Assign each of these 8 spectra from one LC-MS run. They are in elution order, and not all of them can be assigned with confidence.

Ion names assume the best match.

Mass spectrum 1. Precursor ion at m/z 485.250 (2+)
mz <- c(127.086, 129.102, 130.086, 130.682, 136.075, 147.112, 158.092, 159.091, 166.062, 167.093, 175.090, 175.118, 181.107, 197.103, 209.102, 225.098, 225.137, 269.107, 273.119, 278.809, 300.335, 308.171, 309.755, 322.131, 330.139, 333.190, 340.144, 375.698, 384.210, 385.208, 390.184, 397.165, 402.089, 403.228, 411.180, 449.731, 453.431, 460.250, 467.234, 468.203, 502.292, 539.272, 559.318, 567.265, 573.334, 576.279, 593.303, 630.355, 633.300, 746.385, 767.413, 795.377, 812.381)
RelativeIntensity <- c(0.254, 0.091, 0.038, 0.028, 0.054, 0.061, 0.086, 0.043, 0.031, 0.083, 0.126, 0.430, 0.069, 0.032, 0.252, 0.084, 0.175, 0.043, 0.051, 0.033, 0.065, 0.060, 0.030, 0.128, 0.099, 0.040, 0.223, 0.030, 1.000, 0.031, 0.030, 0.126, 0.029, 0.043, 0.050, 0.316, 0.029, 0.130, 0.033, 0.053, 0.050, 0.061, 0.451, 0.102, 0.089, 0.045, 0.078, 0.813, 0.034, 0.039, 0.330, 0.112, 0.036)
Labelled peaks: y1 175.118, y3 460.250, y4 559.318, y5 630.355, y6 767.413, y6(2+) 384.210, y7(2+) 449.731, b3 340.144, b4 411.180, b7 795.377, y1-NH3 158.092, y2-NH3 330.139, y6-NH3(2+) 375.698, b3-H2O 322.131, a2 175.090, int. HA-CO 181.107, int. HA 209.102, int. MH 269.107, int. HAV 308.171, int. VID[Carbamidomethyl] 385.208
Best candidate: AMHAVID[Carbamidomethyl]R (prob. 55%) or something unlisted (prob. 45%)

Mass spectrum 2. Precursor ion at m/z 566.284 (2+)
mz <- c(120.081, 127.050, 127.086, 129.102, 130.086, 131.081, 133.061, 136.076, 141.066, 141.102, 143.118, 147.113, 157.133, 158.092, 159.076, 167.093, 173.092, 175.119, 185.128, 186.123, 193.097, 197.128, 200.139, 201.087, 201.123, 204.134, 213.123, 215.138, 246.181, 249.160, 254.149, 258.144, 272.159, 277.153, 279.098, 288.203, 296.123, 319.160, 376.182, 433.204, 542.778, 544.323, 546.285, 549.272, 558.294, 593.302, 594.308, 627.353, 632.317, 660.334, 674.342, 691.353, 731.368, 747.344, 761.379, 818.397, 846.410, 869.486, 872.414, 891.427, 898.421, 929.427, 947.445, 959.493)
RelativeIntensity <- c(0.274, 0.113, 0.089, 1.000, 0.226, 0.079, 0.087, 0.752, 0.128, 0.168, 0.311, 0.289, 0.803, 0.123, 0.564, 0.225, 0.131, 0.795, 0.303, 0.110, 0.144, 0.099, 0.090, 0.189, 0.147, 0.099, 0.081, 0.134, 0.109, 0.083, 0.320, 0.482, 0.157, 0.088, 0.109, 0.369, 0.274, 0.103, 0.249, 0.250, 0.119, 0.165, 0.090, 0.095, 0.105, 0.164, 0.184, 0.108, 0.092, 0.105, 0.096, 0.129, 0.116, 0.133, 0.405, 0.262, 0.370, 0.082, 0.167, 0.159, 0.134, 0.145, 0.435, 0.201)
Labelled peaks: y1 147.113, y2 319.160, y3 376.182, y4 433.204, y5 546.285, y6 660.334, y7 731.368, y8 818.397, y9 947.445, b2 185.128, y1-H2O 129.102, y1-NH3 130.086, y9-H2O 929.427, a2 157.133
Best candidate: ALESANLGGD[Carbamidomethyl]K (prob. 75%) or something unlisted (prob. 25%)

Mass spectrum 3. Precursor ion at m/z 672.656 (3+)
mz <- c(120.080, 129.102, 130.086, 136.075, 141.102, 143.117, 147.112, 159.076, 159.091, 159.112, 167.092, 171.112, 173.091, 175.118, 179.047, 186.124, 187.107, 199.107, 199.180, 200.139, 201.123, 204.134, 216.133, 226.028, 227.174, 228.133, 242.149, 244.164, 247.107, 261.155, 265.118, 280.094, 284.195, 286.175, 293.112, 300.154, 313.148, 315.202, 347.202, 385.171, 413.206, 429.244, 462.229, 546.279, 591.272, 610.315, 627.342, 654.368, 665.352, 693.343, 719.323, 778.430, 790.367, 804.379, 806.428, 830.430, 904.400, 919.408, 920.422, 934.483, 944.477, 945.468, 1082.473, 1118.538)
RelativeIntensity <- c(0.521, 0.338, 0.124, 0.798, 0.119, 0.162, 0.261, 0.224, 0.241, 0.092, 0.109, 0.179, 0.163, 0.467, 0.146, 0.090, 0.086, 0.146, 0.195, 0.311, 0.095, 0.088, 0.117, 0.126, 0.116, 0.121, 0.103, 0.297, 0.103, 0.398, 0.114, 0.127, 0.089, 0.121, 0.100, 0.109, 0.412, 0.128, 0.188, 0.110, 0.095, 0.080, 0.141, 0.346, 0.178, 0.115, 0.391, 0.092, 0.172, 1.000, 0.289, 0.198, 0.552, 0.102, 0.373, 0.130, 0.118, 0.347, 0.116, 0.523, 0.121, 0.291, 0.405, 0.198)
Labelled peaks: y1 175.118, y3 347.202, y4 462.229, y5 591.272, y6 719.323, y7 790.367, y8 919.408, y9 1082.473, b4 546.279, b5 693.343, b6 806.428, b7 934.483, a5 665.352, a6 778.430, int. AT 173.091, int. IQ 242.149, int. YE-CO 265.118, int. YE 293.112, Imm-F 120.080, Imm-Y 136.075
Best candidate: [Carbamidomethyl]-RNFAFIQYEAQEDATR (prob. 55%) or something unlisted (prob. 45%)

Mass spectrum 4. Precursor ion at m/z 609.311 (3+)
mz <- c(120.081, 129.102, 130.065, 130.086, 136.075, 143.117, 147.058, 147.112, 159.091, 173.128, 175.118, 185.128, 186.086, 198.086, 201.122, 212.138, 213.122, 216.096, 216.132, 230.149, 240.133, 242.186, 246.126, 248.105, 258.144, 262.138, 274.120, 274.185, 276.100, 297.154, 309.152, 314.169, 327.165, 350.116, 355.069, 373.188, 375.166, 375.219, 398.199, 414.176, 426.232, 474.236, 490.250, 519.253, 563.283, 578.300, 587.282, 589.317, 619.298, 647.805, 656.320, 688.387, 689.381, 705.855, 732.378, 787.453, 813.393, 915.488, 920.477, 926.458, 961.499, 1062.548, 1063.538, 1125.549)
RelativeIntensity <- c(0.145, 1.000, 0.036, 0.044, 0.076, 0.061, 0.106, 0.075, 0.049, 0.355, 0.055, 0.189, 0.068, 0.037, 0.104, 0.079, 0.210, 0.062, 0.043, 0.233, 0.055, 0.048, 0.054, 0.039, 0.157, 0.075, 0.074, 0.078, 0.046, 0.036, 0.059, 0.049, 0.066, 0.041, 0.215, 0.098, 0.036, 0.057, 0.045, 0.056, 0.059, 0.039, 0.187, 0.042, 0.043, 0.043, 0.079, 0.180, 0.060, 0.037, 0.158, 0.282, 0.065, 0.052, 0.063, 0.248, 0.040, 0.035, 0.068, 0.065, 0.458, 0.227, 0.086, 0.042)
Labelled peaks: y1 175.118, y2 274.185, y5 619.298, y6 732.378, y7 926.458, y9 1125.549, y9(2+) 563.283, y10(2+) 656.320, y11(2+) 705.855, y13(2+) 813.393, b2 201.122, y8-NH3(2+) 519.253, y10-NH3(2+) 647.805, b3-H2O 297.154, b4-H2O 398.199, a2 173.128, Imm-W 159.091
Best candidate: SLNTVWAQH[Carbamidomethyl]LSEEVR (prob. 75%) or something unlisted (prob. 25%)

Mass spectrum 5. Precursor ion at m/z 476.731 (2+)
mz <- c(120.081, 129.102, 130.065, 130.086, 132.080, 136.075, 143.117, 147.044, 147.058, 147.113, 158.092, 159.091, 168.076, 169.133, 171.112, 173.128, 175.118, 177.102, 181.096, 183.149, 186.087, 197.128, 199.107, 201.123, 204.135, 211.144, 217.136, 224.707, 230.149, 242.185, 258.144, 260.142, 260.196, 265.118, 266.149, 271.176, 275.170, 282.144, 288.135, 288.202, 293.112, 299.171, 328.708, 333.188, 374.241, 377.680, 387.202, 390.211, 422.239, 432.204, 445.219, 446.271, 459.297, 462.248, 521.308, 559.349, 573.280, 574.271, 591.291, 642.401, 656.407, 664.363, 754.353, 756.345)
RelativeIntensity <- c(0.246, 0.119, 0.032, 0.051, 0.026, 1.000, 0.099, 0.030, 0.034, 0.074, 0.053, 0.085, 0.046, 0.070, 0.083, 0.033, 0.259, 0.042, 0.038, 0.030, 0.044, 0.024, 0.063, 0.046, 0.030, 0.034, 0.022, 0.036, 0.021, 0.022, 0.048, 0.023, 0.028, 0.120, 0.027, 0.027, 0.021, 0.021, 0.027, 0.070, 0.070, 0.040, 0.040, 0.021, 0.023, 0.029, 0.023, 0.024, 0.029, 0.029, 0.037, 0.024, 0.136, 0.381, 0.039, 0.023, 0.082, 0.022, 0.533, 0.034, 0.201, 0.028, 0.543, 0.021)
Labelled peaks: y1 175.118, y2 288.202, y3 462.248, y4 591.291, y5 754.353, y5(2+) 377.680, b2 199.107, y1-NH3 158.092, y2-NH3 271.176, y3-NH3 445.219, y4-H2O 573.280, b2-H2O 181.096, a2 171.112, int. C[Propionamide]L-CO 260.142, int. YE-CO 265.118, int. C[Propionamide]L 288.135, int. YE 293.112, Imm-Y 136.075
Best candidate: TPYEC[Propionamide]LR (prob. 90%)

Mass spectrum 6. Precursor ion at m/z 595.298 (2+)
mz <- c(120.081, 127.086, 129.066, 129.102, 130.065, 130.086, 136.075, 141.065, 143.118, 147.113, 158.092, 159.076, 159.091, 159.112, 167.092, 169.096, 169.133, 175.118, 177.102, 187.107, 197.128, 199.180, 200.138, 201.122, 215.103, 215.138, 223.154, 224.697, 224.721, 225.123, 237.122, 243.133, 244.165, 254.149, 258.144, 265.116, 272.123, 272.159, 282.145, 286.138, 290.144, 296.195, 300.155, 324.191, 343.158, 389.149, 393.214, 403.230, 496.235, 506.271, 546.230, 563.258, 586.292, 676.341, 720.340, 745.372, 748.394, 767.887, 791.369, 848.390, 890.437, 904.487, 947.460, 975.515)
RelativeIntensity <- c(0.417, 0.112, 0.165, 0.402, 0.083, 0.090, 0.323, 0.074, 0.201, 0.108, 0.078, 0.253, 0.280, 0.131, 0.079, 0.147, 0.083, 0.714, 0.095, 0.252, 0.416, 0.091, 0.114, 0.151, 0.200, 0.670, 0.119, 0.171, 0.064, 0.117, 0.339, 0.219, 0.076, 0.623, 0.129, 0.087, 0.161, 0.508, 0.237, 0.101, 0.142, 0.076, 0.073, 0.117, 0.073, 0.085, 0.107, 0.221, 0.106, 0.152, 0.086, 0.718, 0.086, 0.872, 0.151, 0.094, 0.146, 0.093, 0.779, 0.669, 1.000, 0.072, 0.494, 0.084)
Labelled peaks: y1 175.118, y2 290.144, y3 403.230, y4 563.258, y5 676.341, y6 848.390, y7 947.460, b2 243.133, y1-NH3 158.092, y4-NH3 546.230, b2-H2O 225.123, b3-H2O 324.191, b4-H2O 496.235, a2 215.138, p-H2O(2+) 586.292, int. C[Carbamidomethyl]LD 389.149
Best candidate: EIVD[Carbamidomethyl]LC[Carbamidomethyl]LDR (prob. 70%) or something unlisted (prob. 30%)

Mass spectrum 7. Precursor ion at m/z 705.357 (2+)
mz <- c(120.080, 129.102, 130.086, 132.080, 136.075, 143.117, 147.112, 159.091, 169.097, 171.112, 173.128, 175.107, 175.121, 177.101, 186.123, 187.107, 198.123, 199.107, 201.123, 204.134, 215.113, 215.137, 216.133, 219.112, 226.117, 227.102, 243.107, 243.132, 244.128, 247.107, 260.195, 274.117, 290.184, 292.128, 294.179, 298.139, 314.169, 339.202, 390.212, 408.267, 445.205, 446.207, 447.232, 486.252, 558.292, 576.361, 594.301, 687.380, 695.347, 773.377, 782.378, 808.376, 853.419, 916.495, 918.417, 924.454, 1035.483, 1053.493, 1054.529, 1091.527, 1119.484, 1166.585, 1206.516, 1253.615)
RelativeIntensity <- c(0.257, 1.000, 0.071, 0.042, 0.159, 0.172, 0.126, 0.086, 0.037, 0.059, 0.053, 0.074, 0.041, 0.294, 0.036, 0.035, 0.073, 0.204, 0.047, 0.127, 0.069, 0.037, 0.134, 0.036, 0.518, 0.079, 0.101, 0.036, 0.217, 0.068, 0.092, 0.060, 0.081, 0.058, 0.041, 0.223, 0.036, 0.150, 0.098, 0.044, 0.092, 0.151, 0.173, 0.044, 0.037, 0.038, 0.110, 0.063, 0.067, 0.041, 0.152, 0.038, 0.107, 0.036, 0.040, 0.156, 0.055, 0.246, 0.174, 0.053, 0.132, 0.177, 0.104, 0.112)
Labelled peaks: y1 147.112, y2 204.134, y3 390.212, y4 447.232, y5 594.301, y6 695.347, y7 782.378, y8 853.419, y9 924.454, y10 1053.493, y11 1166.585, y12 1253.615, b2 244.128, b4 486.252, y1-NH3 130.086, y2-H2O 186.123, y2-NH3 187.107, y10-H2O 1035.483, b2-H2O 226.117, b3-H2O 339.202, a1 129.102, a2 216.133, int. SI-CO 173.128, int. SI 201.123, int. IE-CO 215.137, int. IE 243.132, int. IEA 314.169, Imm-F 120.080, Imm-W 159.091
Best candidate: [Carbamidomethyl]-VSIEAASTFGWGK (prob. 85%) or something unlisted (prob. 15%)

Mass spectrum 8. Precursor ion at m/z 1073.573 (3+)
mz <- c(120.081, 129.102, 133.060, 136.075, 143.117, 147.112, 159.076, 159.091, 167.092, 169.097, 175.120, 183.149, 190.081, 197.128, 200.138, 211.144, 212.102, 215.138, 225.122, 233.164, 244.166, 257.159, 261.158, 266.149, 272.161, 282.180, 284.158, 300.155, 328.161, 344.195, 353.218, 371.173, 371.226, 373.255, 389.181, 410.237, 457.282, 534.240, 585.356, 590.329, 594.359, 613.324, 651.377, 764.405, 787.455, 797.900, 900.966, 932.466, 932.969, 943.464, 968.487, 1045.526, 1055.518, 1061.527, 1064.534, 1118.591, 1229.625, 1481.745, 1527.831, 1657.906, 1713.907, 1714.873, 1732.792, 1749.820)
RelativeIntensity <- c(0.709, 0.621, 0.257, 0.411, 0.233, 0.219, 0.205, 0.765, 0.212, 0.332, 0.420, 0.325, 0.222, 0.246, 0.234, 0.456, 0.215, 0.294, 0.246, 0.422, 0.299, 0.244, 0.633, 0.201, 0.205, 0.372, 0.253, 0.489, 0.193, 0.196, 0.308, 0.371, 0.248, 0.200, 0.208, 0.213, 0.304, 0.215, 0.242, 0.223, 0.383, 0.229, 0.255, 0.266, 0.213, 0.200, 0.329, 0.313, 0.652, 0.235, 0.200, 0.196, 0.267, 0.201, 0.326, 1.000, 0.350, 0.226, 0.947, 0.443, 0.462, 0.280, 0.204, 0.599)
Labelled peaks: y1 147.112, y5 585.356, y10 1118.591, y14 1527.831, y14(2+) 764.405, y15 1713.907, b2 261.158, b9 1061.527, y1-H2O 129.102, y3-H2O 371.226, y11-NH3 1229.625, b4-H2O 457.282, a2 233.164, int. PAI 282.180, int. VNN 328.161, int. PAIQ 410.237, int. PNAGH[Carbamidomethyl] 534.240, Imm-F 120.081, Imm-W 159.091
Best candidate: LFLTVVNNC[Carbamidomethyl]PFTVWPAIQPNAGH[Carbamidomethyl]PVLEK (prob. 35%) or something unlisted (prob. 65%)

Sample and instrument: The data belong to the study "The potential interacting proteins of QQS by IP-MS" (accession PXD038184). The sample is from Arabidopsis thaliana. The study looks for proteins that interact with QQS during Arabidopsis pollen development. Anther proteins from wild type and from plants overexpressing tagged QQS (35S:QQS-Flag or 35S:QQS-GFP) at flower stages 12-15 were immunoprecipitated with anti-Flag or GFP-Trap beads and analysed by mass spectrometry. The protease used was trypsin. Instrument: LTQ, HCD.